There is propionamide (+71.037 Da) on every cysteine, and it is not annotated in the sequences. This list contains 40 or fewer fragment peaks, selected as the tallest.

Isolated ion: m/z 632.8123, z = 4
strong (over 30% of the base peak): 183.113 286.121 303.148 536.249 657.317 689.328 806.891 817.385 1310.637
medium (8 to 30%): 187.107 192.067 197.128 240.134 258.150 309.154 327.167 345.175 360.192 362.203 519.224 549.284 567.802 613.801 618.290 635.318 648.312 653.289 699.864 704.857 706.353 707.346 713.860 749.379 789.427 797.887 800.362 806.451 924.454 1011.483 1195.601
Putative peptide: CKPVNTFVHESLADVQ(-nh3)AVCSQK, probability 65%; else CKPVNTFVHESLADVQAVCSQ(-nh3)K, probability 5%
The doubt is over which residue is modified.
Neutral mass: 2527.220 Da
Ion assignments for the first candidate: internal PV 197.128; b2-NH3 286.121; b2 303.148; y5-H2O++ 309.154; y3-NH3 345.175; y3 362.203; y4-NH3 519.224; y4 536.249; b9++ 549.284; b10++ 613.801; y5-NH3 618.290; y5 635.318; b11-H2O++ 648.312; b11++ 657.317; y6-NH3 689.328; b12-H2O++ 704.857; y6 706.353; b12++ 713.860; b13++ 749.379; b14-H2O++ 797.887; y7-NH3 800.362; b14++ 806.891; y7 817.385

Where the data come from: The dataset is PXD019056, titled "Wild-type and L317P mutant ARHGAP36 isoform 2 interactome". The sample was taken from Mus musculus. The sample: strain: NIH-3T3; material: fibroblast cells; treatment: retroviral transduction of ARHGAP36-LAP; time: 24 hours after transduction; medium: DMEM with 10% calf serum; extract: LAP tandem affinity purification (anti-GFP and S-protein beads), on-bead digest. Digested with trypsin.